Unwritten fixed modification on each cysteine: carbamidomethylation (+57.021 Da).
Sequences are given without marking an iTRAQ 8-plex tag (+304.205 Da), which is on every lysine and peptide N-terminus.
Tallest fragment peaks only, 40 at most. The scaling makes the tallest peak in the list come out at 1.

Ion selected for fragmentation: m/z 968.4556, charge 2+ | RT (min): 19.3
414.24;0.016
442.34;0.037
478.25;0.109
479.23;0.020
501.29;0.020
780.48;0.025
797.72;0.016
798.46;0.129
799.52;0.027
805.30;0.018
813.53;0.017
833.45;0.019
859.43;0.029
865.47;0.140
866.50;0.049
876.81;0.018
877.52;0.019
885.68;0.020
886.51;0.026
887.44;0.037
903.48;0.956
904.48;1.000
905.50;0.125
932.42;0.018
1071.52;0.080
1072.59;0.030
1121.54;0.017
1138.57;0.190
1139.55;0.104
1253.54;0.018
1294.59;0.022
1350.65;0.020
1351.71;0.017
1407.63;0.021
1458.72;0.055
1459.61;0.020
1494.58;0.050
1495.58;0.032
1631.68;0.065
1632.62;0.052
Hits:
- HSGPN(deam)SADSANDGFVR, probability 99%
PTMs: deamidation on N5
Elemental formula: C73[13C]7H122N25[15N]O30
Bonds covered: 6 of 15
Source protein: Heterogeneous nuclear ribonucleoprotein F (Hnrnpf, Q794E4)
Order not shown by the fragments: P4-N5, S6-D8, S9-D12, G13-R16
Labelled peaks: 1138.57 (y11); 865.47 (y8); 798.46 (b5); 478.25 (y4); 1139.55 (y11+i); 1071.52 (b8); 1458.72 (b12); 1494.58 (y15); 866.50 (y8+i); 442.34 (b1); 1495.58 (y15+i); 1072.59 (b8+i); 799.52 (b5+i); 780.48 (b5-H2O); 1407.63 (y14); 501.29 (a2); 1459.61 (b12+i); 479.23 (y4+i); 1350.65 (y13); 1121.54 (y11-NH3); 1351.71 (y13+i)

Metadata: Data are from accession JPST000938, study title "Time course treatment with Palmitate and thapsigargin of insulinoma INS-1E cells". Derived from Rattus rattus. Sample details: material: INS-1E insulinoma cells; strain: INS-1E. The protein sample was treated with trypsin for digestion. Instrument and fragmentation method: LTQ Orbitrap Velos, CID. Fragment m/z values are accurate only to about 0.5.